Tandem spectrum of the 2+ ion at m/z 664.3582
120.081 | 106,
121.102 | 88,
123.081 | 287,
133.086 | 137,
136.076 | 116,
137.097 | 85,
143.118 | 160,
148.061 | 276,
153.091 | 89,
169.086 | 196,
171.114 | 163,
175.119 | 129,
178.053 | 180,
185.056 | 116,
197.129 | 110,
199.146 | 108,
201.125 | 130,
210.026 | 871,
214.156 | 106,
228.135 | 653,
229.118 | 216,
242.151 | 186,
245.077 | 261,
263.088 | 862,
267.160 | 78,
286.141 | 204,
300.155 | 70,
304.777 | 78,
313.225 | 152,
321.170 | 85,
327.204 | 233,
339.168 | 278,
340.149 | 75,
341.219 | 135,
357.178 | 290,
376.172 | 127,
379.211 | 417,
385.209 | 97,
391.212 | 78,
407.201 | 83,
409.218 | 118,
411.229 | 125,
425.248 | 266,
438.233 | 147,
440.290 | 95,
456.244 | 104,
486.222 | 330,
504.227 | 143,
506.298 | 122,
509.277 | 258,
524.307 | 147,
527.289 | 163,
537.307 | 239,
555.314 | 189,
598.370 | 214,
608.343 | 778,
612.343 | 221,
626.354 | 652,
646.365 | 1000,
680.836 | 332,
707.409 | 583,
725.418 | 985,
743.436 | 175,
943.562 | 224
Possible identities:
- GLGLGEVVVQLDE (near certain, 99%)
Formula: C58H98N14O21
Calculated mass: 1326.7031 Da
Precursor mass error: -0.9 ppm
Bonds covered: 10 of 12
Organism: Chlamydomonas reinhardtii
Measured neutral mass: 1326.702 Da
Stretches of unproven order: G1-L2, G5-E6
Assigned peaks: 143.118 a2, 148.061 y1, 171.114 b2, 199.146 internal VV, 201.125 internal EV-CO, 214.156 internal QL-CO, 228.135 b3, 229.118 internal EV, 242.151 internal QL, 245.077 y2-H2O, 263.088 y2, 286.141 internal GEV, 300.155 internal LGE, 313.225 a4, 327.204 internal VVQ, 341.219 b4, 357.178 internal QLD, 376.172 y3, 385.209 internal GEVV, 440.290 internal VVQL, 456.244 internal VQLD, 486.222 y4-H2O, 504.227 y4, 509.277 b6-H2O, 527.289 b6, 608.343 b7-H2O, 626.354 b7, 707.409 b8-H2O, 725.418 b8

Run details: The material is from Chlamydomonas reinhardtii. Sample conditions: material: isolated lipid droplets; treatment: nitrogen starvation; genotype: abhd1-1 knockout. The peptides result from digestion with trypsin. Spectra from Q Exactive HF.